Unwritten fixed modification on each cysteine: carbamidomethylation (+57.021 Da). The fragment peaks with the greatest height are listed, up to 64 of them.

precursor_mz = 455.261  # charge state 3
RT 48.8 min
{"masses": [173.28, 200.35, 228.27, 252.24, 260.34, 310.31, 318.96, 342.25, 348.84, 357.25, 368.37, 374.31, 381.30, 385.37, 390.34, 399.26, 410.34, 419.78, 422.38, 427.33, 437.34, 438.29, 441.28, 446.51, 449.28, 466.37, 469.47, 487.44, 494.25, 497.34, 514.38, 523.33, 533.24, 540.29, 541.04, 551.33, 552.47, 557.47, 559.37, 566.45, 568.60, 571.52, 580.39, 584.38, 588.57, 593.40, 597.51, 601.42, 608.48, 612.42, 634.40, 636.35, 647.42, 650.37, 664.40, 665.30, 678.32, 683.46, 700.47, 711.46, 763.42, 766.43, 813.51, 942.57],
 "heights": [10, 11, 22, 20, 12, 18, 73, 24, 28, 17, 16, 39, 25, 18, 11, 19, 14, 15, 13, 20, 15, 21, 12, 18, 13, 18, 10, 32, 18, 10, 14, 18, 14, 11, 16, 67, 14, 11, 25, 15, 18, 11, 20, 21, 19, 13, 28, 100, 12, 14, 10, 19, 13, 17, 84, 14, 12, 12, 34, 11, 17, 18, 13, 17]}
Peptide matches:
* GINHEIVNINLK [99%]
Modified residues: none
Molecular formula: C60H102N18O18
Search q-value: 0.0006
Protein match: Glutathione S-transferase omega (GSTO1, A0A6J0T7Z8)
Position in protein: 46-57
Species: Pogona vitticeps
Measured neutral mass: 1362.761 Da
Order taken from the database: G1-I2, L11-K12
Peak annotations:
y2 260.34
y3 374.31
y4 487.44
y5 601.42
y6 700.47
y7 813.51
y8 942.57
y9^2 540.29
y10^2 597.51
b5 551.33
b6 664.40
b7 763.42
y3-NH3 357.25
y5-NH3 584.38
a5 523.33
b5+i 552.47
b6+i 665.30

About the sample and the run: The sample was prepared from Pogona vitticeps. Digestion of the proteins employed trypsin. Spectra were acquired on Orbitrap Fusion Lumos. MS2 resolution: low (0.5 m/z tolerance).